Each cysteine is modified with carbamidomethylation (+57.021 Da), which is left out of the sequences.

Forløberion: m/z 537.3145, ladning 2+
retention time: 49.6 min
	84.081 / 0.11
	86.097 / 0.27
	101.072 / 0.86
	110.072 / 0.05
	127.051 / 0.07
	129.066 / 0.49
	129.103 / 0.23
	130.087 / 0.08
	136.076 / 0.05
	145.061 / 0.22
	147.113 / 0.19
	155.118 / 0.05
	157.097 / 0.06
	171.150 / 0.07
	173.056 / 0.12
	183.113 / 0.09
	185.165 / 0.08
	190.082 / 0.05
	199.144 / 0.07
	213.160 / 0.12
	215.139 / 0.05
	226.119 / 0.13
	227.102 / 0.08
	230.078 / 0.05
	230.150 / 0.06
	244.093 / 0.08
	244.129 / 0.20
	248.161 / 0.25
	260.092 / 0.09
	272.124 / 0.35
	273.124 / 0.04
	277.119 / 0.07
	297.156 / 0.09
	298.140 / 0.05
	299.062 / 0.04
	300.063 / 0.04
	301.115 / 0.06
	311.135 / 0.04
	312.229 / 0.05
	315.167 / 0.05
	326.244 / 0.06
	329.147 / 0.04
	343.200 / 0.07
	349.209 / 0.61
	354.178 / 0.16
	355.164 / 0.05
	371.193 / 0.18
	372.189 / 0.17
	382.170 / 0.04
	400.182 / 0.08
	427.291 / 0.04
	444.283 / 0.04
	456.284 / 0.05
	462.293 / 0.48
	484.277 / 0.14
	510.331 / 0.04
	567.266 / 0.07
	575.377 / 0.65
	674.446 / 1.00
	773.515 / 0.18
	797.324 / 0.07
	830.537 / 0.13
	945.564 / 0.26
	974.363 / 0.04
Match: GAN[+0.9840]GVVIITTK
Probability correct: 70%
Close rivals: GAN[+0.9840]GVVLITTK, 30%
The I/L forms fit the peaks equally well.
Peaks accounted for (top candidate): 84.081: immonium K-NH3, 86.097: immonium L/I, 101.072: a2, 129.066: b2, 129.103: y1-H2O, 130.087: y1-NH3, 145.061: int(N[+0.9840]G-CO), 147.113: y1, 157.097: int(GV), 171.150: int(VV-CO), 173.056: int(N[+0.9840]G), 185.165: int(VI-CO), 199.144: int(VV), 213.160: int(VI), 215.139: int(IT), 230.150: y2-H2O, 244.093: b3, 248.161: y2, 272.124: int(N[+0.9840]GV), 301.115: b4, 312.229: int(VVI), 326.244: int(VII), 349.209: y3, 371.193: int(N[+0.9840]GVV), 372.189: a5, 382.170: b5-H2O, 400.182: b5, 427.291: int(VIIT), 444.283: y4-H2O, 462.293: y4, 575.377: y5, 674.446: y6, 773.515: y7, 830.537: y8, 945.564: y9

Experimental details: Sample species: Segatella baroniae B14. Experimental condition: strain: B14; material: cells; medium: M2-B. Digestion of the proteins employed trypsin. MS/MS on Q Exactive HF, fragmentation by HCD.